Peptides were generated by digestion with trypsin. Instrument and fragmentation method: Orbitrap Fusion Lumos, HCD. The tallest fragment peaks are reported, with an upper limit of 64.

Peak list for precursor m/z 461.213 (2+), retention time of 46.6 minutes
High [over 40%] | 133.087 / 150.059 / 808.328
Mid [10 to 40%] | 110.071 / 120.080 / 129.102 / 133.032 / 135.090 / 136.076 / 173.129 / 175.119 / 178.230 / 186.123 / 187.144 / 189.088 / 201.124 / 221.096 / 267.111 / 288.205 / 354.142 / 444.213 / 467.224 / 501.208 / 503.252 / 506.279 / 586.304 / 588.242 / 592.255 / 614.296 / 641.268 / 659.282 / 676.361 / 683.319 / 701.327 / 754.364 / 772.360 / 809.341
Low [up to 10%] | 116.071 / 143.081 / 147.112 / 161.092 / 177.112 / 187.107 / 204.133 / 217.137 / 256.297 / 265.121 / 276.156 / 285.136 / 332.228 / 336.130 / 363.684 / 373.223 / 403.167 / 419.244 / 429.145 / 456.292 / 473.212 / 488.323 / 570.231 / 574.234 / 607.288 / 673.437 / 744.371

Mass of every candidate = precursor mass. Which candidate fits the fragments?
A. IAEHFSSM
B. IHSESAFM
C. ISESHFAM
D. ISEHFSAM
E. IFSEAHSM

ISEHFSAM, choice D. For the b and y ions, the match counts are 3 for A, 4 for B, 7 for C, 9 for D and 4 for E.

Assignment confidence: 99%
Peak identities: y1 150.059 | y2 221.096 | y5 592.255 | y7 808.328 | b2 201.124 | b4 467.224 | b5 614.296 | b6 701.327 | b7 772.360 | b6-H2O 683.319 | b7-H2O 754.364 | a2 173.129 | a5 586.304 | a7 744.371 | int. SEH-H2O 336.130 | int. SEH 354.142 | int. SEHF 501.208 | imm(H) 110.071 | imm(F) 120.080